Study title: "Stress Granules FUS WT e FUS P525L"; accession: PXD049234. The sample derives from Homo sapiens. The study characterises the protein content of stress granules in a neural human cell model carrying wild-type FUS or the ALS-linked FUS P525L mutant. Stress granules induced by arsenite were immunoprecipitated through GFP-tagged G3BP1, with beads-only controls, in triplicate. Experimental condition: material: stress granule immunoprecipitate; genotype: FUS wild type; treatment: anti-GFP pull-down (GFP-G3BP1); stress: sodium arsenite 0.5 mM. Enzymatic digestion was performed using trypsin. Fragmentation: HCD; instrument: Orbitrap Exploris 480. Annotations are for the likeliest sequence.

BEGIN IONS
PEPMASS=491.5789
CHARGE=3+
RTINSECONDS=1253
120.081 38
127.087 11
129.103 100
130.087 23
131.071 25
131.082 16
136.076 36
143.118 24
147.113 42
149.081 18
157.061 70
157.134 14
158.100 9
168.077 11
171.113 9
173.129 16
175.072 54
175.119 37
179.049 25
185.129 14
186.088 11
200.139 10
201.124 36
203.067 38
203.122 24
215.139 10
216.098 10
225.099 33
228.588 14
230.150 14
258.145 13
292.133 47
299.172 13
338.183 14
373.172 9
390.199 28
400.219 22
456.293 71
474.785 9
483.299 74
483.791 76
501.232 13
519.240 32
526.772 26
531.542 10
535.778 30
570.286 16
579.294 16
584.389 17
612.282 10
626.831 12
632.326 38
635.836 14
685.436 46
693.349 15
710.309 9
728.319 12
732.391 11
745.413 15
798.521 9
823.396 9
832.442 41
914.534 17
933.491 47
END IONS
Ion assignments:
| m/z | ion |
|---|---|
| 147.113 | y1 |
| 390.199 | y3 |
| 519.240 | y4 |
| 632.326 | y5 |
| 745.413 | y6 |
| 832.442 | y7 |
| 933.491 | y8 |
| 535.778 | y9²⁺ |
| 579.294 | y10²⁺ |
| 635.836 | y11²⁺ |
| 693.349 | y12²⁺ |
| 203.067 | b2 |
| 728.319 | b7 |
| 129.103 | y1-H2O |
| 130.087 | y1-NH3 |
| 258.145 | y2-H2O |
| 373.172 | y3-NH3 |
| 501.232 | y4-H2O |
| 526.772 | y9-H2O²⁺ |
| 570.286 | y10-H2O²⁺ |
| 626.831 | y11-H2O²⁺ |
| 710.309 | b7-H2O |
| 823.396 | b8-H2O |
| 175.072 | a2 |
| 338.183 | internal-LSH |
Interpretation: SDLSHTSLLENEK
Chance of being right: 0.99
Other possibilities: -
Elemental formula: C61H101N17O25 | Precursor error: -0.4 ppm | Bonds covered: 11 of 12 | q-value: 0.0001 | Protein match: Centrosomal protein of 192 kDa (CEP192, Q8TEP8) | Measured neutral mass: 1471.715 Da | Order not fixed by the main ion series: N11-E12